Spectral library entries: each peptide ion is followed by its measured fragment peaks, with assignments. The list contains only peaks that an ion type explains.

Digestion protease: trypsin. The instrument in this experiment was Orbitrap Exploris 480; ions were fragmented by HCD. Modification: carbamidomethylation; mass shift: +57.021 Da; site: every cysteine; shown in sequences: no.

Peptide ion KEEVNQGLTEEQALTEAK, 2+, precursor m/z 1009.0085
129.102 = 338 "y1-H2O"
147.113 = 163 "y1"
218.150 = 400 "y2"
240.134 = 145 "b2-H2O"
347.192 = 189 "y3"
387.188 = 134 "b3"
448.239 = 456 "y4"
486.255 = 273 "b4"
561.323 = 207 "y5"
583.272 = 146 "b5-NH3"
600.297 = 126 "b5"
632.361 = 191 "y6"
711.330 = 143 "b6-NH3"
728.358 = 241 "b6"
728.847 = 170 "b13 2+"
760.419 = 154 "y7"
785.384 = 130 "b7"
889.461 = 185 "y8"
898.461 = 277 "b8"
999.517 = 116 "b9"
1000.004 = 475 "precursor-H2O 2+"
1000.497 = 1000 "precursor-NH3 2+"
1018.504 = 187 "y9"
1119.551 = 487 "y10"
1128.553 = 140 "b10"
1232.640 = 143 "y11"
1257.592 = 140 "b11"
1289.656 = 634 "y12"
1385.650 = 123 "b12"
1417.715 = 216 "y13"
1456.691 = 168 "b13"
1531.759 = 444 "y14"
1569.778 = 231 "b14"
1630.826 = 152 "y15"
Assignment confidence: firm

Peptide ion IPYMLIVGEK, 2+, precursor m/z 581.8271
129.102 = 977 "y1-H2O"
147.113 = 649 "y1"
183.149 = 496 "a2"
211.144 = 392 "b2"
258.144 = 1000 "y2-H2O"
505.252 = 362 "b4"
525.289 = 969 "y9 2+"
573.313 = 462 "precursor-NH3 2+"
789.456 = 566 "y7"
952.517 = 594 "y8"
1049.565 = 410 "y9"
Assignment confidence: good